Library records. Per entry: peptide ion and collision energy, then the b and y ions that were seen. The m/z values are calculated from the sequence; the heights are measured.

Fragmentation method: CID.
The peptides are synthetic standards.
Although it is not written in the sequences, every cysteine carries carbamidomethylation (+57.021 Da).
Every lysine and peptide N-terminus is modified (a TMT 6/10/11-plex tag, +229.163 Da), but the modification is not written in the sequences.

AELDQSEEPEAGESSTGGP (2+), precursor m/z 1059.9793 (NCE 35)
* 418.193 -> 1 "y5"
* 430.250 -> 1 "b2"
* 505.225 -> 4 "y6"
* 543.334 -> 2 "b3"
* 658.361 -> 4 "b4"
* 691.289 -> 7 "y8"
* 762.326 -> 6 "y9"
* 786.419 -> 9 "b5"
* 873.452 -> 11 "b6"
* 891.369 -> 1 "y10"
* 988.422 -> 75 "y11"
* 1002.494 -> 40 "b7"
* 1117.464 -> 16 "y12"
* 1131.537 -> 100 "b8"
* 1246.507 -> 2 "y13"
* 1333.539 -> 5 "y14"
* 1357.632 -> 11 "b10"
* 1428.669 -> 15 "b11"
* 1485.691 -> 2 "b12"
* 1576.625 -> 1 "y16"
* 1614.733 -> 9 "b13"
* 1701.765 -> 4 "b14"
* 1788.797 -> 2 "b15"
* 1889.845 -> 1 "b16"

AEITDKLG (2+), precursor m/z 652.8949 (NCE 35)
* 301.207 -> 11 "b1"
* 430.250 -> 33 "b2"
* 543.334 -> 17 "b3"
* 546.381 -> 100 "y3"
* 558.837 -> 43 "b6^2+"
* 615.379 -> 54 "b7^2+"
* 661.408 -> 6 "y4"
* 759.409 -> 100 "b5"
* 762.456 -> 22 "y5"
* 875.540 -> 22 "y6"
* 1004.583 -> 15 "y7"

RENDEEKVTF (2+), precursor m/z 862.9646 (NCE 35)
* 386.271 -> 7 "b1"
* 515.314 -> 4 "b2"
* 629.357 -> 6 "b3"
* 670.333 -> 1 "y9^2+"
* 680.367 -> 33 "b7^2+"
* 723.460 -> 20 "y4"
* 729.901 -> 38 "b8^2+"
* 744.384 -> 100 "b4"
* 780.425 -> 15 "b9^2+"
* 852.503 -> 7 "y5"
* 873.426 -> 6 "b5"
* 981.545 -> 79 "y6"
* 1002.469 -> 18 "b6"
* 1096.572 -> 4 "y7"
* 1210.615 -> 5 "y8"
* 1339.658 -> 7 "y9"